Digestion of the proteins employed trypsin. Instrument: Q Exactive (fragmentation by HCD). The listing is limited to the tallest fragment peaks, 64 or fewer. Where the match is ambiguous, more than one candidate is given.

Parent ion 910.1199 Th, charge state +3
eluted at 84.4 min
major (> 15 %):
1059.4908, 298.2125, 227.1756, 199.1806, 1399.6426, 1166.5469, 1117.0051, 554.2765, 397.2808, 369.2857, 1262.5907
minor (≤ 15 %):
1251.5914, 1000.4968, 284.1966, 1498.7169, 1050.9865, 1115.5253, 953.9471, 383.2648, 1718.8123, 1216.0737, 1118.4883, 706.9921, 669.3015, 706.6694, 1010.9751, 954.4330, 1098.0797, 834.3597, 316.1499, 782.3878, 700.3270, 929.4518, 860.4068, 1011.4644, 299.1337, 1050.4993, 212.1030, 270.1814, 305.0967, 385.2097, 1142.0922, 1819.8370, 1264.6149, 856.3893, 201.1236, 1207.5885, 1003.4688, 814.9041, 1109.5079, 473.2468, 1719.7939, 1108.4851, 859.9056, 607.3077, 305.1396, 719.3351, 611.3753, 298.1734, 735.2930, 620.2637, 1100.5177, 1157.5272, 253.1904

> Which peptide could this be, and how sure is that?
ILAVVDPNSTGYVHFDAFLDFMTR
Posterior probability: 99%

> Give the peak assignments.
- 1059.4908: y18^2
- 298.2125: b3
- 227.1756: b2
- 199.1806: a2
- 1399.6426: y11
- 1166.5469: y20^2
- 1117.0051: y19^2
- 554.2765: y4
- 397.2808: b4
- 369.2857: a4
- 1262.5907: y10
- 1251.5914: y22^2
- 1000.4968: y8
- 284.1966: LAV internal
- 1498.7169: y12
- 1050.9865: y18-NH3^2
- 1115.5253: y9
- 953.9471: y16^2
- 383.2648: LAVV internal
- 1718.8123: y14
- 1216.0737: y21^2
- 669.3015: y5
- 1010.9751: y17^2
- 782.3878: y6
- 700.3270: y11^2
- 929.4518: y7
- 860.4068: y14^2 iso1
- 299.1337: PNS internal
- 1050.4993: y18-H2O^2
- 212.1030: PN internal
- 270.1814: AVV internal
- 385.2097: AVVD internal
- 1819.8370: y15
- 1108.4851: y19-NH3^2
- 859.9056: y14^2
- 611.3753: b6
- 620.2637: PNSTGY internal
- 1157.5272: y20-H2O^2